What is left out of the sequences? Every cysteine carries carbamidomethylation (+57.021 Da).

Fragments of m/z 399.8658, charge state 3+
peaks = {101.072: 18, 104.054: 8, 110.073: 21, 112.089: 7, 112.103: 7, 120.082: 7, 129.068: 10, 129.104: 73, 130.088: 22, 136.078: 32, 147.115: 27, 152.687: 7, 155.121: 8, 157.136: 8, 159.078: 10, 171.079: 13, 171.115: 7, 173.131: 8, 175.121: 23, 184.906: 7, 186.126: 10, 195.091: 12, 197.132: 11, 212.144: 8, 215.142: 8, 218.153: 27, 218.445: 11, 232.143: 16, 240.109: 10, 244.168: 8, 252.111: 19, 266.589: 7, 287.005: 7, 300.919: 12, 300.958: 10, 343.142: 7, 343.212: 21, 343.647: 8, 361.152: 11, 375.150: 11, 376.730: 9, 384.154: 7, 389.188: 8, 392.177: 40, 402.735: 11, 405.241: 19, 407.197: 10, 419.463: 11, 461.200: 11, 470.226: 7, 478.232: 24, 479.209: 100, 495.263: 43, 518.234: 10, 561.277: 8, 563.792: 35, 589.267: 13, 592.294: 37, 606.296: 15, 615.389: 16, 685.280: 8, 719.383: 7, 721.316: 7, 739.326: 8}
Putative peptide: KYDAQLSCGR
Probability: 0.99
Next best: none close
Mods: only the fixed ones; Elemental formula: C49H80N16O17S; Calculated mass: 1196.5608 Da; Error: +12.3 ppm; Matched intensity: 38%; Source protein: DNA topoisomerase 3 (topB, A0A1D2K9H7); Position in protein: 181-190; Species: Brochothrix thermosphacta; Observed mass: 1196.576 Da; Order not fixed by the main ion series: K1-D3
Interpreted peaks: 101.072 is imm. Q, 112.089 is imm. R-NH3, 136.078 is imm. Y, 175.121 is y_1, 232.143 is y_2, 240.109 is y_4++, 375.150 is y_3-NH3, 389.188 is b_3-H2O, 392.177 is y_3, 407.197 is b_3, 461.200 is y_4-H2O, 478.232 is b_4, 479.209 is y_4, 589.267 is b_5-NH3, 592.294 is y_5, 606.296 is b_5, 719.383 is b_6

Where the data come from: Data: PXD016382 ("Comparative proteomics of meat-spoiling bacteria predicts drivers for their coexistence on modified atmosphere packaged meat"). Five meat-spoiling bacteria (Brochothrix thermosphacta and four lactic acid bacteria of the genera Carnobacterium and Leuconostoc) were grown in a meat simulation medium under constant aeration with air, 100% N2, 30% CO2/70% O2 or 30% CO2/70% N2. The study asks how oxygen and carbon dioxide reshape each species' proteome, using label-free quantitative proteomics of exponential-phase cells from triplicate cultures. Sample conditions: material: bacterial cells; medium: meat simulation medium; time: exponential growth phase. Protein cleavage by trypsin. These are HCD spectra acquired on Q Exactive HF-X.